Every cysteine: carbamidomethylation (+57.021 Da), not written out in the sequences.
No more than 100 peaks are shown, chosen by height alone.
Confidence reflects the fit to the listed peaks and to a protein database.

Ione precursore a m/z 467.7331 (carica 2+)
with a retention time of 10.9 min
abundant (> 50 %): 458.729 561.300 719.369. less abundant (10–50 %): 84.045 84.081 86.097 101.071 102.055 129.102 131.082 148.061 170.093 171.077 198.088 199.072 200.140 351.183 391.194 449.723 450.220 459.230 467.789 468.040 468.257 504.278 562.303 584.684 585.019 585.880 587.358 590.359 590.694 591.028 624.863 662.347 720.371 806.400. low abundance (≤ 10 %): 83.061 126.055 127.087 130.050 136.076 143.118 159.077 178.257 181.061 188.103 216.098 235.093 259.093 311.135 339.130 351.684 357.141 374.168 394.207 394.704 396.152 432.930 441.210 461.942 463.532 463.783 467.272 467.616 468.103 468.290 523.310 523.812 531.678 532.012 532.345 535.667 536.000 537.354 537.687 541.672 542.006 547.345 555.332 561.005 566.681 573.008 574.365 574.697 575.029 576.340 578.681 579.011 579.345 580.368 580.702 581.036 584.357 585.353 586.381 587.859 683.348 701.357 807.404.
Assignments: 84.045 imm(E-H2O), 86.097 imm(L/I), 101.071 a1, 102.055 imm(E), 130.050 y1-H2O, 131.082 int GT-CO, 148.061 y1, 159.077 int GT, 188.103 a2, 198.088 b2-H2O, 199.072 b2-NH3, 216.098 b2, 235.093 y2, 351.183 y7-H2O 2+, 351.684 y7-H2O 2+ iso1, 357.141 b4-NH3, 374.168 b4, 391.194 y3, 394.207 b8 2+, 458.729 prec-H2O 2+, 459.230 prec-H2O 2+ iso1, 504.278 y4, 561.300 y5, 562.303 y5 iso1, 662.347 y6, 683.348 b7-NH3, 701.357 y7-H2O, 719.369 y7, 720.371 y7 iso1, 806.400 y8, 807.404 y8 iso1
Candidate sequences:
* QSGTGIRSE (prob. 99%)
Calculated monoisotopic mass: 933.4516 Da; Source protein: Apoptosis-inducing factor 1, mitochondrial (AIFM1, O95831); Protein positions: 523-531; Measured neutral mass: 933.452 Da; Order taken from the database: none

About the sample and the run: The sample originates from Homo sapiens. Protease used: Glu-C. The fragmentation method was HCD, and the measurements were made on Orbitrap Fusion Lumos.